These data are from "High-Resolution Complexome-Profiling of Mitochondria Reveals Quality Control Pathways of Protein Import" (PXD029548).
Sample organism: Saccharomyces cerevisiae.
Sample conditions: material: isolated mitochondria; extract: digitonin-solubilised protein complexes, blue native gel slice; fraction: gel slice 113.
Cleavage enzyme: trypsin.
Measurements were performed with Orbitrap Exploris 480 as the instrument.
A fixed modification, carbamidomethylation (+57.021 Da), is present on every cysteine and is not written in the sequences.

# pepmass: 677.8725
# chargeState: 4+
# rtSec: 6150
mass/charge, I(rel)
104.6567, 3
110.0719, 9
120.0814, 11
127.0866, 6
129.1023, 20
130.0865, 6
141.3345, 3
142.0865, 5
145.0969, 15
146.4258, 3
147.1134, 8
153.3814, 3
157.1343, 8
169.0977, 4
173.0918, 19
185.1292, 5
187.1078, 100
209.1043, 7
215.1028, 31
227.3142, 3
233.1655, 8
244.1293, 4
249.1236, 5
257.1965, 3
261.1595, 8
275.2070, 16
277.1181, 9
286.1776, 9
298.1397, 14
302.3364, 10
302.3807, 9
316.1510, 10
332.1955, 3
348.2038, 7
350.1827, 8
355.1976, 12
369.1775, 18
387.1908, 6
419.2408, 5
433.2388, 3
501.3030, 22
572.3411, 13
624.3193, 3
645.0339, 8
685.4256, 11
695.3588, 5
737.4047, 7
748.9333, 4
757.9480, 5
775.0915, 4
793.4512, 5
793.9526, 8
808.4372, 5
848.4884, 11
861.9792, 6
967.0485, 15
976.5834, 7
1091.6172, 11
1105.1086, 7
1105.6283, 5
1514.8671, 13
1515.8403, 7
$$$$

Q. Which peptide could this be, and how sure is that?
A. DVTAIFEPLHAPNVIDKYIAPEKK 0.99

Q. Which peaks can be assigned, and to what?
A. 147.1134 (y1), 275.2070 (y2), 501.3030 (y4), 572.3411 (y5), 685.4256 (y6), 848.4884 (y7), 976.5834 (y8), 1091.6172 (y9), 1514.8671 (y13), 793.4512 (y14(2+)), 861.9792 (y15(2+)), 967.0485 (y17(2+)), 645.0339 (y17(3+)), 1105.1086 (y19(2+)), 215.1028 (b2), 316.1510 (b3), 387.1908 (b4), 129.1023 (y1-18), 130.0865 (y1-17), 257.1965 (y2-18), 748.9333 (y13-18(2+)), 298.1397 (b3-18), 369.1775 (b4-18), 187.1078 (a2), 145.0969 (TA-28 internal), 157.1343 (AI-28 internal), 169.0977 (AP internal), 173.0918 (TA internal), 185.1292 (AI internal), 209.1043 (HA internal), 233.1655 (IF-28 internal), 244.1293 (DK internal), 249.1236 (FE-28 internal), 261.1595 (IF internal), 277.1181 (FE internal), 286.1776 (TAI internal), 332.1955 (AIF internal), 348.2038 (PLH internal), 355.1976 (PEK internal), 419.2408 (PLHA internal), 110.0719 (H immonium), 120.0814 (F immonium), 793.9526 (y14(2+) iso1)

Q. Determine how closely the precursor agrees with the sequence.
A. Against the calculated m/z of 677.8719, the error is +0.9 ppm.

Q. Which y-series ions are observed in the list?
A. y1, y2, y4, y5, y6, y7, y8, y9, y13, y14, y15, y17 and y19.

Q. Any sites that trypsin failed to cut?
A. 2: after K17 and K23.

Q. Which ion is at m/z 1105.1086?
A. Ion: y19(2+). m/z: 1105.1086. Corresponds to the last 19 residues (FEPLHAPNVIDKYIAPEKK), charge 2+.